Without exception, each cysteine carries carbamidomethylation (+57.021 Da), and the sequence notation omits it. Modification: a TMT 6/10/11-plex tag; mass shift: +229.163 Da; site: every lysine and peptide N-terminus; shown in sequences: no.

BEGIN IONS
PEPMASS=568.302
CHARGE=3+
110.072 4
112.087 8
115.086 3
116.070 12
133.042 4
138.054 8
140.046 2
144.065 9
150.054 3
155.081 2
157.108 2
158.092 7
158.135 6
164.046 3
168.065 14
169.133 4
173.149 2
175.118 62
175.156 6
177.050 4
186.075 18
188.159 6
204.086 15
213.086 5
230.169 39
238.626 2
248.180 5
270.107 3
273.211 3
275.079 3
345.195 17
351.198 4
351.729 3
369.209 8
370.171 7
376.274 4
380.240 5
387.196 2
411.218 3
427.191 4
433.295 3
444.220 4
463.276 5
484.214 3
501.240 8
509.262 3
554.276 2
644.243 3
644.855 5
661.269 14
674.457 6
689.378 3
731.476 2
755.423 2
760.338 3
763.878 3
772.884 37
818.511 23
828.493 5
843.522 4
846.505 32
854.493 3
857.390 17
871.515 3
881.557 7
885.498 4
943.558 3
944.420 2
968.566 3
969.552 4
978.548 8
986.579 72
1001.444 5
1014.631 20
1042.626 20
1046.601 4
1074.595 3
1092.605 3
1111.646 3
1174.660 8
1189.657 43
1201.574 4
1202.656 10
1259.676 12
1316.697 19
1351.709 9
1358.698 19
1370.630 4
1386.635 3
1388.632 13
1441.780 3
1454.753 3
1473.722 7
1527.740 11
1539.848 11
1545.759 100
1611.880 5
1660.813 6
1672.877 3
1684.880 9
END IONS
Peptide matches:
* DKGSPVCGGPDR, firm, 99%
PTMs: only the fixed ones | Formula: C65[13C]8H121N19[15N]2O23S | Source protein: Integrin beta (NEMVEDRAFT_v1g91193, A7RRW0) | Protein positions: 559-570 | Observed mass: 1701.884 Da | Order not shown by the fragments: P10-D11
Peak identities: imm R-17 at 112.087; imm C(cam) at 133.042; y1-18 at 157.108; y1-17 at 158.092; y1 at 175.118; whole tag at 230.169; internal GPD at 270.107; internal CGG at 275.079; b1 at 345.195; b2^2 at 351.729; y3-17 at 370.171; b3^2 at 380.240; y3 at 387.196; y4-17 at 427.191; y4 at 444.220; b5-18^2 at 463.276; y5-17 at 484.214; y5 at 501.240; y6-17 at 644.243; y6 at 661.269; a2 at 674.457; a3 at 731.476; y7 at 760.338; a4 at 818.511; b4-18 at 828.493; b4 at 846.505; y8 at 857.390; b5 at 943.558; y9 at 944.420; y10 at 1001.444; a6 at 1014.631; b6 at 1042.626; a7 at 1174.660; b7 at 1202.656; b8 at 1259.676; b9 at 1316.697; y11 at 1358.698

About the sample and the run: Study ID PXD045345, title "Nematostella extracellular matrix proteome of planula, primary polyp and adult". This one is from Nematostella vectensis. Sample conditions: material: decellularized mesoglea (extracellular matrix). The protease used was trypsin. The spectra were recorded on Q Exactive.